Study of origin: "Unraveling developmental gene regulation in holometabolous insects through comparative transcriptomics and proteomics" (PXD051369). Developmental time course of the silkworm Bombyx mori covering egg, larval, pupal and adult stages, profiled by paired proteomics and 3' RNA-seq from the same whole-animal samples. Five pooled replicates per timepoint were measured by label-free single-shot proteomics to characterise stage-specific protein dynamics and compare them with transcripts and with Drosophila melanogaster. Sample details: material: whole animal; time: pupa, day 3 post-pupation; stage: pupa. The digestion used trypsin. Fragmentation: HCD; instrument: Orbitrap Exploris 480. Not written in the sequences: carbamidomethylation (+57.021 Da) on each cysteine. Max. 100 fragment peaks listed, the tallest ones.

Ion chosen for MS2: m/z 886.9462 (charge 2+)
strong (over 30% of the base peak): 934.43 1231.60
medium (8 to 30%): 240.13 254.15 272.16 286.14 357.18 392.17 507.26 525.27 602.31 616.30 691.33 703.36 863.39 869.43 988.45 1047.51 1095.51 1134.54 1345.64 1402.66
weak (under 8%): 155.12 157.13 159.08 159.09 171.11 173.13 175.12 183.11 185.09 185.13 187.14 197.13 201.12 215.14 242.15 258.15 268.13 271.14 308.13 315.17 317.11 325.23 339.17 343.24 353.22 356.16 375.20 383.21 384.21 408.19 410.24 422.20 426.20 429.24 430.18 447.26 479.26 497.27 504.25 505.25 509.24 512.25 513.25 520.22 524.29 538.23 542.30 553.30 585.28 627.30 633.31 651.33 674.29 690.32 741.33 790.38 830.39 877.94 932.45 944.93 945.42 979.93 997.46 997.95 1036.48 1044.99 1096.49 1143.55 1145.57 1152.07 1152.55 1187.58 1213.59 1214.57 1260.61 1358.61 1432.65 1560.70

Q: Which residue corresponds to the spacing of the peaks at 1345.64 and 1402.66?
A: They sit 57.02 apart, and that matches glycine (G) (residue mass 57.02).

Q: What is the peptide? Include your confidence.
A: IGTVGNPSIACTPIGCR
Estimated confidence: confident, 99%

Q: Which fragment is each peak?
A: 175.12 -> y1, 392.17 -> y3, 602.31 -> y5, 703.36 -> y6, 863.39 -> y7, 934.43 -> y8, 1047.51 -> y9, 1134.54 -> y10, 1231.60 -> y11, 616.30 -> y11++, 1345.64 -> y12, 1402.66 -> y13, 171.11 -> b2, 272.16 -> b3, 542.30 -> b6, 585.28 -> y5-NH3, 1213.59 -> y11-H2O, 1214.57 -> y11-NH3, 254.15 -> b3-H2O, 353.22 -> b4-H2O, 410.24 -> b5-H2O, 524.29 -> b6-H2O, 525.27 -> b6-NH3, 877.94 -> parent-H2O++, 157.13 -> internal-IA-CO, 159.08 -> internal-GT, 173.13 -> internal-TV-CO, 183.11 -> internal-TV-H2O, 185.09 -> internal-PS, 185.13 -> internal-IA, 201.12 -> internal-TV, 240.13 -> internal-GTV-H2O, 258.15 -> internal-GTV, 271.14 -> internal-VGN, 315.17 -> internal-GTVG, 356.16 -> internal-GNPS

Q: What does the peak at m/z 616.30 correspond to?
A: m/z 616.30 = y11++; the last 11 residues (PSIACTPIGCR), charge 2+.